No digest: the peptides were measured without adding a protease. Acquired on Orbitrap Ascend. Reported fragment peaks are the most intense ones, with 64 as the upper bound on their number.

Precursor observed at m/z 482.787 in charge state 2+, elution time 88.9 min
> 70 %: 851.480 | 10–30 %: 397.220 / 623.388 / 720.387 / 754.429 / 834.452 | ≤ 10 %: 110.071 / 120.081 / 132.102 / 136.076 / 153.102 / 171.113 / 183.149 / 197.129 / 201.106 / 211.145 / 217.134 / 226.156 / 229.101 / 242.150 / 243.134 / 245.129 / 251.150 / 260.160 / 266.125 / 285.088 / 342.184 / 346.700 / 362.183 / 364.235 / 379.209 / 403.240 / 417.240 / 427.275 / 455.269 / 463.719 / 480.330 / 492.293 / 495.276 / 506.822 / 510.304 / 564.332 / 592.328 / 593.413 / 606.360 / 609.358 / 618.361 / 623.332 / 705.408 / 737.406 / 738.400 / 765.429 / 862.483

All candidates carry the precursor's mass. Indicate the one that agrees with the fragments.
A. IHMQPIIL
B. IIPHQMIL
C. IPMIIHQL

C, i.e. IPMIIHQL.

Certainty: 99%
Annotation: imm H = 110.071, y(1) = 132.102, a(2) = 183.149, int PM-CO = 201.106, b(2) = 211.145, int PM = 229.101, y(2)-H2O = 242.150, y(2)-NH3 = 243.134, int IH = 251.150, y(2) = 260.160, int HQ = 266.125, b(3) = 342.184, int IIH = 364.235, y(3)-H2O = 379.209, y(3) = 397.220, b(7)++ = 417.240, a(4) = 427.275, b(4) = 455.269, y(4)-H2O = 492.293, int MIIH = 495.276, y(4) = 510.304, int PMIIH = 592.328, y(5)-NH3 = 606.360, y(5) = 623.388, b(6) = 705.408, int PMIIHQ = 720.387, y(6)-NH3 = 737.406, y(6) = 754.429, y(7)-NH3 = 834.452, y(7) = 851.480